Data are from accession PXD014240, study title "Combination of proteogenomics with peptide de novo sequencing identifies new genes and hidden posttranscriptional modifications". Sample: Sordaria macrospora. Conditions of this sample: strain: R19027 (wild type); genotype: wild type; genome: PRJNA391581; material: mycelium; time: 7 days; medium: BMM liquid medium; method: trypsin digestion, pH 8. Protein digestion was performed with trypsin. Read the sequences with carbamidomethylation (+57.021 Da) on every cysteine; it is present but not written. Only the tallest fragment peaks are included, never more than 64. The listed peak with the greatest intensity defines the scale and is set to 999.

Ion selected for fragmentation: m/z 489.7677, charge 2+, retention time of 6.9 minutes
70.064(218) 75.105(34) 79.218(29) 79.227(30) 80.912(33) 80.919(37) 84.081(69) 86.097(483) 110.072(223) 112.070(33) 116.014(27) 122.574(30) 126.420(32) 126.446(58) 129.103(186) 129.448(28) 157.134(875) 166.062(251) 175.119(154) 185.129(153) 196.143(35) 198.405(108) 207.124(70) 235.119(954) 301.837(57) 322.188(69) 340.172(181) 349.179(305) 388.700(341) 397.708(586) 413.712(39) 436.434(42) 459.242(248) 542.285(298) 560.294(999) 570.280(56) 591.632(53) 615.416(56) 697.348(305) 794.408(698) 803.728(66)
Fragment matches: 70.064 (immonium P), 86.097 (immonium L/I), 110.072 (immonium H), 157.134 (a2), 175.119 (y1), 185.129 (b2), 207.124 (internal PH-CO), 235.119 (internal PH), 322.188 (y2), 340.172 (y5-H2O 2+), 349.179 (y5 2+), 388.700 (y6-H2O 2+), 397.708 (y6 2+), 459.242 (y3), 542.285 (y4-H2O), 560.294 (y4), 697.348 (y5), 794.408 (y6)
Putative IDs:
1) ALPHTHFR - near certain
Calculated monoisotopic mass: 977.5195 Da; Precursor error: +1.3 ppm; Matched intensity: 84%; Bonds covered: 6 of 7; Order taken from the database: A1-L2